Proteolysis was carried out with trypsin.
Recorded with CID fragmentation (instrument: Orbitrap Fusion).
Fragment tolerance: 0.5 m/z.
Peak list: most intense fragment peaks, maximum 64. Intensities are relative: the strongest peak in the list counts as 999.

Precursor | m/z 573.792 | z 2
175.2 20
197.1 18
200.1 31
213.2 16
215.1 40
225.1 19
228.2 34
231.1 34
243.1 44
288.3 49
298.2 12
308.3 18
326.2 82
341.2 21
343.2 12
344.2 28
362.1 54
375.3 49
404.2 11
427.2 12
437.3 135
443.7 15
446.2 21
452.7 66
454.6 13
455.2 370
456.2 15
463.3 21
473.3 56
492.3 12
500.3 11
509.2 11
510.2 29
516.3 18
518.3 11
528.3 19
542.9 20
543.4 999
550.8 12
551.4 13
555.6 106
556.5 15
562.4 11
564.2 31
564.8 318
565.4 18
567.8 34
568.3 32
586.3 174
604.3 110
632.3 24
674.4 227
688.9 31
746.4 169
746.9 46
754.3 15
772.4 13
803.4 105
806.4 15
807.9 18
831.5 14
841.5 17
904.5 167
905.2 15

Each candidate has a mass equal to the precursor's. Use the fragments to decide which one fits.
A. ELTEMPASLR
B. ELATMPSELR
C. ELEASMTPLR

A, ELTEMPASLR.

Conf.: almost certain, 99%
Peak assignments:
- 288.3: y2 +LR
- 375.3: y3 +S
- 446.2: y4 +A
- 543.4: y5 +P
- 674.4: y6 +M
- 803.4: y7 +E
- 904.5: y8 +T
- 452.7: y8 2+
- 243.1: b2 +EL
- 344.2: b3 +T
- 473.3: b4 +E
- 604.3: b5 +M
- 326.2: b3-H2O
- 455.2: b4-H2O
- 586.3: b5-H2O
- 215.1: a2
- 564.8: precursor-H2O 2+
- 456.2: b4-H2O M+1